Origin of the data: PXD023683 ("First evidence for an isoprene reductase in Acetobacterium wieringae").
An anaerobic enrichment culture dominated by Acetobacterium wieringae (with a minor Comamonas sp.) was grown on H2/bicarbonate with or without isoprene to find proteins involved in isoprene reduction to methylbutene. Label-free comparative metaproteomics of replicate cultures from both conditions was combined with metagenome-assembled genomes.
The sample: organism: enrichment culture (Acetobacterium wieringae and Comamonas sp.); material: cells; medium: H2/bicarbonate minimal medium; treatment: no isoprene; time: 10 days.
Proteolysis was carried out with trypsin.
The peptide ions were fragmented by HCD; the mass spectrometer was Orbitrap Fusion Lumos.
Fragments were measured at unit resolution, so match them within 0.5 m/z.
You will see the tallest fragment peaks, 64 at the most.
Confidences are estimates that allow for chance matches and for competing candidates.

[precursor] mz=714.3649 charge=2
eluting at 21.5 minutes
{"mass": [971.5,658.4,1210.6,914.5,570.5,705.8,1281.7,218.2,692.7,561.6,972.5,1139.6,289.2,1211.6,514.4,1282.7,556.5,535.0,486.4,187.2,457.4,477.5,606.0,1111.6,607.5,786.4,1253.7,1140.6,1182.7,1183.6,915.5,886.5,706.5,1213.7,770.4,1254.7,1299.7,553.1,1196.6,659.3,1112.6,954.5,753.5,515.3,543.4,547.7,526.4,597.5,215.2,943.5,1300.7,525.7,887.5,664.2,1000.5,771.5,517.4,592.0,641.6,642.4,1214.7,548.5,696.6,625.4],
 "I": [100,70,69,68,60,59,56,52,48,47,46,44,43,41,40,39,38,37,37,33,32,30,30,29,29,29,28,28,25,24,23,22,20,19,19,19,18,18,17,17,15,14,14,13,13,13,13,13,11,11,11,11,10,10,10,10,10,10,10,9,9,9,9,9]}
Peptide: TIGRDDQQGPAAAK
How sure: confident, 99%
Chemical formula: C58H98N20O22; Calculated monoisotopic mass: 1426.7165 Da; Bonds covered: 12 of 13; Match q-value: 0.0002; Order not fixed by the main ion series: G3-R4
Peak assignments: {"971.5": "b9", "658.4": "b6", "1210.6": "b12", "914.5": "b8", "570.5": "b11²⁺", "705.8": "p-H2O²⁺", "1281.7": "b13", "218.2": "y2", "972.5": "b9+i", "1139.6": "b11", "289.2": "y3", "1211.6": "b12+i", "514.4": "y6", "1282.7": "b13+i", "535.0": "b10²⁺", "486.4": "b9²⁺", "187.2": "a2", "457.4": "y5", "606.0": "b12²⁺", "1111.6": "a11", "607.5": "y12²⁺", "786.4": "b7", "1253.7": "a13", "1140.6": "b11+i", "1182.7": "a12", "915.5": "b8+i", "886.5": "a8", "1213.7": "y12", "770.4": "y8", "1196.6": "y12-NH3", "659.3": "b6+i", "954.5": "b9-NH3", "543.4": "b5", "526.4": "b5-NH3", "215.2": "b2", "943.5": "a9", "664.2": "y13²⁺", "1000.5": "y10", "771.5": "y8+i", "642.4": "y7", "1214.7": "y12+i", "625.4": "y7-NH3"}